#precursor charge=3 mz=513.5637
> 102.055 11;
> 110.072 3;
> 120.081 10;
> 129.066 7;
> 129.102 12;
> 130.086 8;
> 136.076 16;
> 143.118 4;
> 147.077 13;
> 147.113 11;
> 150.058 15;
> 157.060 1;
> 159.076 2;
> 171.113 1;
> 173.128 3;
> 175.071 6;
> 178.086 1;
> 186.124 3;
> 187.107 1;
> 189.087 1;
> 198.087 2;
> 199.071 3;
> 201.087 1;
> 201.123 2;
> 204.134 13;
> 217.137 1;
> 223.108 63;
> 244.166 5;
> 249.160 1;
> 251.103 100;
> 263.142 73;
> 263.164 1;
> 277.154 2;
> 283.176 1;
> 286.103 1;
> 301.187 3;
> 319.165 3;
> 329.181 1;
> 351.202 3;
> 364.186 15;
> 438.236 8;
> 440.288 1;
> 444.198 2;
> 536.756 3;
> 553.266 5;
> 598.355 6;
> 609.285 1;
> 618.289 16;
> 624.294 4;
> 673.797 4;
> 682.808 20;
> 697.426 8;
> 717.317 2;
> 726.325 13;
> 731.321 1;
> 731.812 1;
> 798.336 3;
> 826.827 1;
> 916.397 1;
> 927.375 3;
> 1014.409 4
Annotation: 147.11: y1 +K; 204.13: y2 +G; 351.20: y3 +F; 438.24: y4 +S; 553.27: y5 +D; 624.29: y6 +A; 916.40: y8 +EY; 536.76: y9++ +R; 618.29: y10++ +Y; 682.81: y11++ +E; 726.33: y12++ +S; 175.07: b2 +SS; 129.10: y1-H2O; 130.09: y1-NH3; 186.12: y2-H2O; 187.11: y2-NH3; 609.29: y10-H2O++; 673.80: y11-H2O++; 717.32: y12-H2O++; 157.06: b2-H2O; 286.10: b3-H2O; 147.08: a2; 102.06: imm E; 120.08: imm F; 136.08: imm Y
Peptide call: SSEYREYADSFGK
Reliability: 0.99
Alternative assignments: none close
Theoretical neutral mass: 1537.6685 Da; Stretches of unproven order: E6-Y7

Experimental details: Sample source (organism): Homo sapiens. Conditions of this sample: material: colorectal tissue, microdissected cells (FFPE); clinical group: cancer. Ion dissociation was performed by HCD.